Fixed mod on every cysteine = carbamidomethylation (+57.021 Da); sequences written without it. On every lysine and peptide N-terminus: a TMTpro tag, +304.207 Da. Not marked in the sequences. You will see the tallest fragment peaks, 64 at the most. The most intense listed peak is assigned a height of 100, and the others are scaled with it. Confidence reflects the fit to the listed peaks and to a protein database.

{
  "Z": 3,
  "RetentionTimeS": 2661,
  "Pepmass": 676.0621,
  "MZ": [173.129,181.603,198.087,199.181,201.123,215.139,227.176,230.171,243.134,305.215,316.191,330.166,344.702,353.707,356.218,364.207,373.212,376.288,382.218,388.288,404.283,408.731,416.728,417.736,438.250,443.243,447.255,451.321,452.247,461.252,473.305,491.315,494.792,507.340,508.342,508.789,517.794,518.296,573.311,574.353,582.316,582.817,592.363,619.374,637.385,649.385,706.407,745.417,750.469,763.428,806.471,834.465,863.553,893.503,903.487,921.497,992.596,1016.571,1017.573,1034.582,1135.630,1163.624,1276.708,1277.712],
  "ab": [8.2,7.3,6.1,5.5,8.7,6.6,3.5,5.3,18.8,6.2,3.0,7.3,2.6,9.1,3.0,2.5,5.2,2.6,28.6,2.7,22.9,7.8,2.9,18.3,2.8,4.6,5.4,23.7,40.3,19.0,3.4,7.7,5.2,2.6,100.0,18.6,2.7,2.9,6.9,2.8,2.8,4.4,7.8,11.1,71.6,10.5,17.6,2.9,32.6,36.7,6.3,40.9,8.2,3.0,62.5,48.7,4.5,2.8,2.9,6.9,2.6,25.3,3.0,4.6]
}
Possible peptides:
1. VSTGGGASLELLEGK 0.99
Formula: C76[13C]14H154N18[15N]4O29
Monoisotopic mass: 2025.1603 Da
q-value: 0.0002
Precursor neutral mass: 2025.164 Da
Peak assignments:
mz,ion
173.13,internal-SL-CO
199.18,internal-LL-CO
201.12,internal-SL
215.14,internal-LE-CO
227.18,internal-LL
243.13,internal-LE
305.22,whole tag
330.17,internal-SLE
356.22,internal-LEL
376.29,a1
404.28,b1
451.32,y1
473.31,b2-H2O
491.32,b2
508.34,y2
574.35,b3-H2O
592.36,b3
619.37,y3-H2O
637.39,y3
649.39,b4
706.41,b5
745.42,b6-H2O
750.47,y4
763.43,b6
806.47,a7
834.47,b7
863.55,y5
893.50,a8
903.49,b8-H2O
921.50,b8
992.60,y6
1016.57,b9-H2O
1017.57,b9-H2O 13C
1034.58,b9
1135.63,a10
1163.62,b10
1276.71,b11
1277.71,b11 13C

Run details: Taxonomy: Mus musculus. Recorded for this sample: multiplex: pooled TMTpro-16plex channels of mixed experimental conditions. The digestion used trypsin. Fragment spectra were generated by HCD and measured on Orbitrap Eclipse.